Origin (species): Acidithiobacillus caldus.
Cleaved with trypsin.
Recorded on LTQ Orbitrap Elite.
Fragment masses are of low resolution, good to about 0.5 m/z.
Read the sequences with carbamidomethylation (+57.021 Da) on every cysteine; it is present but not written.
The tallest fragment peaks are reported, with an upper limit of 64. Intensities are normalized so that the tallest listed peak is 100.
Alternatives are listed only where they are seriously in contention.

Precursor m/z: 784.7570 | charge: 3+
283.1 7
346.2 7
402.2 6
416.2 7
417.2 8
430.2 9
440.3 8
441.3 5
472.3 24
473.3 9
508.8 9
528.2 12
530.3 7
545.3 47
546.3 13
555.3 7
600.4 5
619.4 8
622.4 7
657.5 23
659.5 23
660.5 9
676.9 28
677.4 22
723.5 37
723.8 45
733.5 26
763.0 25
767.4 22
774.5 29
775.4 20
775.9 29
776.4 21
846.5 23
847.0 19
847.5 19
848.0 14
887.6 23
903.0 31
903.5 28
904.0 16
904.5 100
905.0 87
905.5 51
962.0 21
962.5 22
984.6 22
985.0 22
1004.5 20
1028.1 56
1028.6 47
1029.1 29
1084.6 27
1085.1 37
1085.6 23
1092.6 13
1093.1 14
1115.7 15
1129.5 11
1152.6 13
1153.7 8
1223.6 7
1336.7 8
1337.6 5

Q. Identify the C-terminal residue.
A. Lysine, symbol K.

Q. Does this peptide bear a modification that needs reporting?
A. No.

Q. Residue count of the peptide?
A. Residue count: 21.

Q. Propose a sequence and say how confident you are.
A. ALLSYLHSSHQDLLDALEAKK
Certainty: almost certain

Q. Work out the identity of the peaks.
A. 346.2 [y3] | 659.5 [y6] | 774.5 [y7] | 887.6 [y8] | 1115.7 [y10] | 622.4 [y11^2+] | 846.5 [y15^2+] | 903.0 [y16^2+] | 984.6 [y17^2+] | 1028.1 [y18^2+] | 1084.6 [y19^2+] | 723.8 [y19^3+] | 555.3 [b10^2+] | 619.4 [b11^2+] | 676.9 [b12^2+] | 733.5 [b13^2+] | 530.3 [b5-18] | 660.5 [y6 M+1]

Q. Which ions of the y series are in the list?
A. y3, y6, y7, y8, y10, y11, y15, y16, y17, y18 and y19.

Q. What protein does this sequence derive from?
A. ATP synthase subunit alpha (atpA, A0A1E7YX58), residues 471 to 491.

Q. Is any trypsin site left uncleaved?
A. 1 found, after K20.